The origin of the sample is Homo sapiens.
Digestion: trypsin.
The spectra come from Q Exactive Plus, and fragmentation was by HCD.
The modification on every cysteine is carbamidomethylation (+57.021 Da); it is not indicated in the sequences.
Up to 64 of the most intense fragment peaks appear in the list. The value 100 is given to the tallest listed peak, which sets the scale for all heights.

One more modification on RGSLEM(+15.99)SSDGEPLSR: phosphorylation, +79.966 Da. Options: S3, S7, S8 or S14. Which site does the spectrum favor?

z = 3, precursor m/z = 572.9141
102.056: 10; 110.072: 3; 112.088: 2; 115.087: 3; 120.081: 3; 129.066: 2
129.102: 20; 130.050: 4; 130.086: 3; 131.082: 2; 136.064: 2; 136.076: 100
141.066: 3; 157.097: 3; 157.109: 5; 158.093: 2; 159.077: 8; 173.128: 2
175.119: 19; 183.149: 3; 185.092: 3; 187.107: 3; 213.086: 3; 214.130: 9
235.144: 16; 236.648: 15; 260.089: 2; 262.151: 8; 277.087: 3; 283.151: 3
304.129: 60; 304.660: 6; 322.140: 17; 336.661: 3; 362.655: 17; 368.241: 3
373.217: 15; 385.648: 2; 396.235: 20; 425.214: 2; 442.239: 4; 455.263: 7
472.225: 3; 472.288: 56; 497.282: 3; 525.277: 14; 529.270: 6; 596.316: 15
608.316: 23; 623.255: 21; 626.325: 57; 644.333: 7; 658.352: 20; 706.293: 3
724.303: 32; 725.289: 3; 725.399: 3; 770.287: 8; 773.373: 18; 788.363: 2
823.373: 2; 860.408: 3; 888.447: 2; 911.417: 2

Localization to S3 is in line with b6 2+ at 385.648, b5 at 623.255 and b6 at 770.287; localization to S7 is not. Agreement with b5 at 623.255, b6 at 770.287 and y8 at 860.408 is found for S3 but not for S8. With the modification on S3 there is a fit to y4 at 472.288, y6 at 658.352 and y7 at 773.373; with it on S14 there is not. The modification lies on S3, hence RGS(+79.97)LEM(+15.99)SSDGEPLSR.

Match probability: 99%
Assignments: y1 (175.119) | y2 (262.151) | y4 (472.288) | y4 2+ (236.648) | y6 (658.352) | y7 (773.373) | y8 (860.408) | b2 (214.130) | b5 (623.255) | b6 (770.287) | b6 2+ (385.648) | y1-H2O (157.109) | y1-NH3 (158.093) | y4-NH3 (455.263) | b3-H3PO4 (283.151) | b4-H3PO4 (396.235) | b5-H3PO4 (525.277) | b6-CH4SO (706.293) | b6-H3PO4 2+ (336.661) | int. SDG (260.089) | immonium E (102.056) | immonium R-NH3 (112.088)